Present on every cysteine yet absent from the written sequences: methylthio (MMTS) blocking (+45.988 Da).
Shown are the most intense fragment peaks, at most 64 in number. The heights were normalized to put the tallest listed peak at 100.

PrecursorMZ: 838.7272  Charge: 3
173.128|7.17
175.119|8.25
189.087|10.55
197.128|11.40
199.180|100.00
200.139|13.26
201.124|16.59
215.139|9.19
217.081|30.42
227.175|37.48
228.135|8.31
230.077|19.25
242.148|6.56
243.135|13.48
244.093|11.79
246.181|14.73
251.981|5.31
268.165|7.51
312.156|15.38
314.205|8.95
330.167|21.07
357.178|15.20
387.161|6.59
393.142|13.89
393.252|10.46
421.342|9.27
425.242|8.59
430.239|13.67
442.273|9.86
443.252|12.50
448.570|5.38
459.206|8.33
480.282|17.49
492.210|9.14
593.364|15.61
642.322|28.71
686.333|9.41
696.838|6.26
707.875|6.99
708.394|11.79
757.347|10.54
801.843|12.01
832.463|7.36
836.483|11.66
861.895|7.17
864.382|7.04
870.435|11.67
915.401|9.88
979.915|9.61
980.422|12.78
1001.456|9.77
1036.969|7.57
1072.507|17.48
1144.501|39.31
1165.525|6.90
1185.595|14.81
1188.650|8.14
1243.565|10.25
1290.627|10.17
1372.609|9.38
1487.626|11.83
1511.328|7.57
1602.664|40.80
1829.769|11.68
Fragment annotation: 246.181 y2, 393.252 y3, 197.128 y3 2+, 480.282 y4, 593.364 y5, 708.394 y6, 836.483 y7, 1243.565 y10, 1372.609 y11, 1487.626 y12, 1602.664 y13, 801.843 y13 2+, 1829.769 y15, 915.401 y15 2+, 979.915 y16 2+, 1144.501 y19 2+, 227.175 b2, 314.205 b3, 443.252 b4, 425.242 b4-H2O, 199.180 a2, 173.128 int(IS-CO), 189.087 int(SE-CO), 200.139 int(NI-CO), 201.124 int(IS), 215.139 int(EL-CO), 217.081 int(SE), 228.135 int(NI), 243.135 int(EL), 244.093 int(EN), 312.156 int(ISE-H2O), 330.167 int(ISE), 357.178 int(LEN), 459.206 int(SELE), 980.422 y16 2+ 13C
ID: IISELENIDDECEEKDISFVK
Posterior probability: 0.99
Also possible: none
Mods: only the fixed ones
Elemental formula: C107H172N24O41S2
Error: +1.8 ppm
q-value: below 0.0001
Source protein: Uncharacterized protein LOC103525042 (LOC103525042, A0A1S4ET08)
Protein positions: 452-472
Protein's organism: Diaphorina citri
Precursor neutral mass: 2513.160 Da

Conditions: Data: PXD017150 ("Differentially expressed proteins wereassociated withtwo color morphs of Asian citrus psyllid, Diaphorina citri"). The sample originates from Diaphorina citri. Whole psyllids cryoground, TCA/acetone precipitation, urea/TEAB resuspension, DTT reduction, MMTS alkylation, trypsin digestion, MCX SPE cleanup; LC-MS/MS on a Q Exactive. Proteolysis was carried out with trypsin. Instrument: Q Exactive.